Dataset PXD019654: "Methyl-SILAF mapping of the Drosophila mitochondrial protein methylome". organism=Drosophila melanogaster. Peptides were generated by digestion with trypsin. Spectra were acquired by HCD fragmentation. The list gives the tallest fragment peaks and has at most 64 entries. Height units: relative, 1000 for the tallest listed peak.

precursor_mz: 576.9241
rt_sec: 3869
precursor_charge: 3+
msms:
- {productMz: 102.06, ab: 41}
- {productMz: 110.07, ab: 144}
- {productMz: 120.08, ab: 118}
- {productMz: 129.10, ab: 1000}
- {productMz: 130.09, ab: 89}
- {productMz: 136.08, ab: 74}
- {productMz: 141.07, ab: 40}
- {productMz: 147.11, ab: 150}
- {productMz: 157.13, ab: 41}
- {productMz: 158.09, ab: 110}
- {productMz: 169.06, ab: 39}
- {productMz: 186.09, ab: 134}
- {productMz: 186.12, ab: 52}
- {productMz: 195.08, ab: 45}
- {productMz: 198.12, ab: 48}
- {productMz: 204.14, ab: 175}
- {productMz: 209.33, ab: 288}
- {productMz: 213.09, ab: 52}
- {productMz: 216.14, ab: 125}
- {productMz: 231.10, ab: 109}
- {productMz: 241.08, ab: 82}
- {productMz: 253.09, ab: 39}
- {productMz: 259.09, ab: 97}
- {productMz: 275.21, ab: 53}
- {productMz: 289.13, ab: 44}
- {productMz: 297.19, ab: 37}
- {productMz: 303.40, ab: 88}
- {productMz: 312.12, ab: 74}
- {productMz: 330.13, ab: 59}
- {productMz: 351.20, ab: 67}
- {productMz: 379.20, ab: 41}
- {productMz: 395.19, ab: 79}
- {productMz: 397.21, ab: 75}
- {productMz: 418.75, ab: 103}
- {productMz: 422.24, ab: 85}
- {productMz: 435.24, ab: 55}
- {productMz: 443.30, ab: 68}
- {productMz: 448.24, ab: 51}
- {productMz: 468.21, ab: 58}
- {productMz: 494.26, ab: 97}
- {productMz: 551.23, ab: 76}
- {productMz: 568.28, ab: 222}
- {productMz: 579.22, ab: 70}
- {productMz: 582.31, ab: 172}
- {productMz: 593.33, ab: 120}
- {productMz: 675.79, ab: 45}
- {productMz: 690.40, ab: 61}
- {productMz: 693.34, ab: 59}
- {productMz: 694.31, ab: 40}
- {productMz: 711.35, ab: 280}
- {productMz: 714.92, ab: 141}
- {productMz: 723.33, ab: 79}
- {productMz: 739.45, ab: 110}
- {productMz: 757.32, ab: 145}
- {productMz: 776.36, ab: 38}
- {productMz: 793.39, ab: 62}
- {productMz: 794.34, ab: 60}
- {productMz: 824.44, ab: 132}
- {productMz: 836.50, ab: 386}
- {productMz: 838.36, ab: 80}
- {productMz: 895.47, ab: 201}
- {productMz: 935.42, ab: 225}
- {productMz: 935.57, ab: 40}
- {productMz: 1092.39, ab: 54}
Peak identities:
147.11 y1
204.14 y2
351.20 y3
422.24 y4
723.33 y7
838.36 y8
935.42 y9
468.21 y9++
675.79 y12++
757.32 y13++
216.14 b2
379.20 b3
794.34 b6
129.10 y1-H2O
130.09 y1-NH3
186.12 y2-H2O
198.12 b2-H2O
579.22 internal YYDH
102.06 imm(E)
110.07 imm(H)
120.08 imm(F)
136.08 imm(Y)
Hits: {"SKYYDHPDGEDAFGK": "secure, 99%"}
Formula: C77H105N19O27
Calculated monoisotopic mass: 1727.7427 Da
Bond coverage: 9 of 14
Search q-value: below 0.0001
Source protein: NADH dehydrogenase [ubiquinone] 1 alpha subcomplex subunit 11 (ND-B14.7, Q7JYH3)
Species: Drosophila melanogaster
Precursor neutral mass: 1727.750 Da
Likely also present: EEALEFC[Carbamidomethyl]KK [z=2] - b2 259.09, y2 275.21, b3 330.13, y3 435.24, y4 582.31, y5 711.35, y6 824.44, y7 895.47